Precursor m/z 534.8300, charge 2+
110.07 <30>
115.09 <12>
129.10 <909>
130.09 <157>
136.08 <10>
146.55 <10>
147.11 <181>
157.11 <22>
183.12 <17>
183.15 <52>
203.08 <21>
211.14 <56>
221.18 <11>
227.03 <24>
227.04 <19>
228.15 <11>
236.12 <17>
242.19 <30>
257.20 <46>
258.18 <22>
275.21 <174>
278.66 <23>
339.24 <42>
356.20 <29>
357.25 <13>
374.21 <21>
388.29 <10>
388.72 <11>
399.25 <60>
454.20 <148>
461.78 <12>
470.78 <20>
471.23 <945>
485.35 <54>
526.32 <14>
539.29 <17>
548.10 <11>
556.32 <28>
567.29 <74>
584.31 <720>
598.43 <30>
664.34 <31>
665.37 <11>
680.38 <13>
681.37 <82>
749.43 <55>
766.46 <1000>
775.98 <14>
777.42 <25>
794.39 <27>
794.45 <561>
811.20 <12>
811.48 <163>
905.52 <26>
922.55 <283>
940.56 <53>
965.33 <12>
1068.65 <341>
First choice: RAQDLPLKK
Certainty: very strong, 99%
Modified residues: none | Chemical formula: C47H85N15O13 | Theoretical neutral mass: 1067.6451 Da | Matched intensity: 90% | Bonds covered: 7 of 8 | Precursor neutral mass: 1067.645 Da | Stretches of unproven order: R1-A2
Interpreted peaks: {"766.46": "a7", "471.23": "b4", "129.10": "y1-H2O", "584.31": "b5", "794.45": "b7", "1068.65": "p", "922.55": "b8", "147.11": "y1", "275.21": "y2", "130.09": "y1-NH3", "454.20": "b4-NH3", "681.37": "b6", "567.29": "b5-NH3", "211.14": "internal LP", "485.35": "y4", "183.15": "internal LP-CO", "257.20": "y2-H2O", "339.24": "internal PLK", "664.34": "b6-NH3", "598.43": "y5", "242.19": "internal LK", "356.20": "b3", "556.32": "a5", "905.52": "b8-NH3", "777.42": "b7-NH3", "258.18": "y2-NH3", "236.12": "b4(2+)", "526.32": "p-NH3(2+)", "461.78": "b8(2+)", "228.15": "b2", "388.72": "b7-H2O(2+)", "388.29": "y3"}

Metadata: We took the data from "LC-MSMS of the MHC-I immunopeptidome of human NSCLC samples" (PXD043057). Derived from Homo sapiens. The sample: material: lung tumor tissue; clinical group: non-small cell lung carcinoma; extract: MHC class I immunoprecipitation (W6/32), eluted peptides. No protease step here; the peptides were measured undigested. The instrument used was orbitrap.